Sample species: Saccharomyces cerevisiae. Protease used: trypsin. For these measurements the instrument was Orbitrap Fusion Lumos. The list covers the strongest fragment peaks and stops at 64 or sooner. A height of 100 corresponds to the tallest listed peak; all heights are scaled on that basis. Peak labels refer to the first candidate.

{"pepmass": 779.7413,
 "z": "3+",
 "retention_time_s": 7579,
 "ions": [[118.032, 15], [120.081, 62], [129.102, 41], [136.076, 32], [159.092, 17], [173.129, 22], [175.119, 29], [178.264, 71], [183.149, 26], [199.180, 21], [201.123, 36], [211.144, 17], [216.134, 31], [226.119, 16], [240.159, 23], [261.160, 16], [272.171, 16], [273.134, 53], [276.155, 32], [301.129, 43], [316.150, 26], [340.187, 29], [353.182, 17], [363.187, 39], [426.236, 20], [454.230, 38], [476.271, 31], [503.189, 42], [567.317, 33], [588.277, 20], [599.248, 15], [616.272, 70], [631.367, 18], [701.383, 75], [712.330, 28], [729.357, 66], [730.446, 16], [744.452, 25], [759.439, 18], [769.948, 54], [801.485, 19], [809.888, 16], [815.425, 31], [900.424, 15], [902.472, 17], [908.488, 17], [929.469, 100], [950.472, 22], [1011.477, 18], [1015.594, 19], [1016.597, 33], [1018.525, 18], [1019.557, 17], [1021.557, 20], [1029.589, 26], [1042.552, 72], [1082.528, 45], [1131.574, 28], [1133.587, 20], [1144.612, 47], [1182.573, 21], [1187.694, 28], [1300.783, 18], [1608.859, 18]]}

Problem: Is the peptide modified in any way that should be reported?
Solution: No reportable modification.

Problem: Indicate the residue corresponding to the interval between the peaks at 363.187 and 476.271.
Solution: The difference is 113.084, which corresponds to leucine or isoleucine (L/I), residue mass 113.084.

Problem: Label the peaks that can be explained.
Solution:
ion	m/z
y2	276.155
y3	363.187
y4	476.271
y6	701.383
y7	815.425
y8	929.469
y9	1042.552
y14	1608.859
b2	301.129
b4	503.189
b5	616.272
b6	729.357
b10	1182.573
b5-17	599.248
b6-17	712.330
a2	273.134
a5	588.277
int SDI	316.150
int PIE	340.187
int PQLS	426.236
int PIEN	454.230
int PIENL	567.317
imm W	159.092

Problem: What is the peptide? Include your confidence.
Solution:
#1 NWSDIIPIENLLNNPQLSKE (99%)